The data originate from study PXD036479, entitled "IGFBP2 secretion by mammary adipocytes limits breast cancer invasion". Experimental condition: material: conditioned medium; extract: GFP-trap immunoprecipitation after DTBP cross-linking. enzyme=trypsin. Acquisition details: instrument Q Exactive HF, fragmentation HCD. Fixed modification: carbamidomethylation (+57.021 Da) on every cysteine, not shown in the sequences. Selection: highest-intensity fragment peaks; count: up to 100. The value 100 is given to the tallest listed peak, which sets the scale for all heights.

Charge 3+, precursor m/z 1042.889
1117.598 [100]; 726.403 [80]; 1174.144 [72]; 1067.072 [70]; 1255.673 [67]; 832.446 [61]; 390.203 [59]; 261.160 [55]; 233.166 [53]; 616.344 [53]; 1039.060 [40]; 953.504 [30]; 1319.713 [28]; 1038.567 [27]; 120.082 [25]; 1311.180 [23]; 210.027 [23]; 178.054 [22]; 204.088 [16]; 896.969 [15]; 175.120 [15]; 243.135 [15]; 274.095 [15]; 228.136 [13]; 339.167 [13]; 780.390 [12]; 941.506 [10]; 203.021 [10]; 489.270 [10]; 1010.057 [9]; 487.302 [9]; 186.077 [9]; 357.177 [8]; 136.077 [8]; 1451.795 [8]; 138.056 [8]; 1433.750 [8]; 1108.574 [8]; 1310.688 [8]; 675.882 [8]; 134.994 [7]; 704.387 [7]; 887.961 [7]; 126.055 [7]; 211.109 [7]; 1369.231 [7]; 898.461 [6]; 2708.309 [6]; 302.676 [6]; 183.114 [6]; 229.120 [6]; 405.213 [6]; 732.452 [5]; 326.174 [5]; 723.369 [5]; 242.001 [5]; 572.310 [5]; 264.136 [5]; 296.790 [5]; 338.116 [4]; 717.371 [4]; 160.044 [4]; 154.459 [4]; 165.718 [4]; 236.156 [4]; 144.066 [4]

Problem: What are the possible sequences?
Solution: FLEVQYLTGGLIEPDTPGRVPLDEALQR (prob. 0.99)

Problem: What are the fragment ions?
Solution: immonium F 120.082, immonium Y 136.077, y1 175.120, int. EV-H2O 211.109, int. VQ 228.136, int. EV 229.120, a2 233.166, int. LE 243.135, b2 261.160, int. PLD 326.174, y6-H2O^2 357.177, b3 390.203, int. QYL 405.213, y4 487.302, b4 489.270, y5 616.344, y12^2 675.882, y13^2 726.403, b6 780.390, y15^2 832.446, y16-H2O^2 887.961, y16^2 896.969, y8 941.506, y17^2 953.504, y18^2 1010.057, y19^2 1038.567, y19^2+i 1039.060, y20^2 1067.072, b10 1108.574, y21^2 1117.598, y22^2 1174.144, y23^2 1255.673, y24-H2O^2 1310.688, y24-NH3^2 1311.180, y24^2 1319.713, y25^2 1369.231, y26^2 1433.750, y13 1451.795

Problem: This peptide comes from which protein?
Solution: Plectin (PLEC, Q15149), residues 4524 to 4551.

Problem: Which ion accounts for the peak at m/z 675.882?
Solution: What appears at m/z 675.882 is y12^2, namely the last 12 residues (PGRVPLDEALQR), charge 2+.